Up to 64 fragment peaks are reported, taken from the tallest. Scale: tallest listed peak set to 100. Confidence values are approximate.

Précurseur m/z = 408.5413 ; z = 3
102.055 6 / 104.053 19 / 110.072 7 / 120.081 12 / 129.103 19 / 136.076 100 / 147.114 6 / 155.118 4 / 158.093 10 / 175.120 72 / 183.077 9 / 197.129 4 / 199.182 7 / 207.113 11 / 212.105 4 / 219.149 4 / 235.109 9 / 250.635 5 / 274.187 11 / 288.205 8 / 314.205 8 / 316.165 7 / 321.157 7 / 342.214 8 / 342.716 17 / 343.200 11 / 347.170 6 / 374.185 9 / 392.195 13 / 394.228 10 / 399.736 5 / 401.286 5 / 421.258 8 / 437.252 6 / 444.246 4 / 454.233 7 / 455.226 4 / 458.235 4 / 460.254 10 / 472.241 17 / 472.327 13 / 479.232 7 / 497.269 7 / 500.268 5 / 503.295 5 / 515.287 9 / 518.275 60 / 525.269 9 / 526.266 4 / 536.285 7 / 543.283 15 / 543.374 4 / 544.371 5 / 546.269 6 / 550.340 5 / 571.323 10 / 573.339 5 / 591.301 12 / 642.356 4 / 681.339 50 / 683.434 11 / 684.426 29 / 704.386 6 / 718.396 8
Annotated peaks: 102.055 imm(E); 120.081 imm(F); 136.076 imm(Y); 158.093 y1-NH3; 175.120 y1; 207.113 internal AY-CO; 235.109 internal AY; 274.187 y2; 343.200 b3; 421.258 y3; 444.246 a4; 454.233 b4-H2O; 472.241 b4; 500.268 y4-H2O; 515.287 a5; 518.275 y4; 525.269 b5-H2O; 543.283 b5; 681.339 y5
Top candidate: KVDEAYN[-17.0265]FVR, moderate
Measured neutral mass: 1222.602 Da

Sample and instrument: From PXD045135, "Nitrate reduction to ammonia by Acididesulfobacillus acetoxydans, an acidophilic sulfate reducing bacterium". Species of origin: Acididesulfobacillus acetoxydans. The digest was prepared with trypsin. Acquisition: HCD on Orbitrap Exploris 480.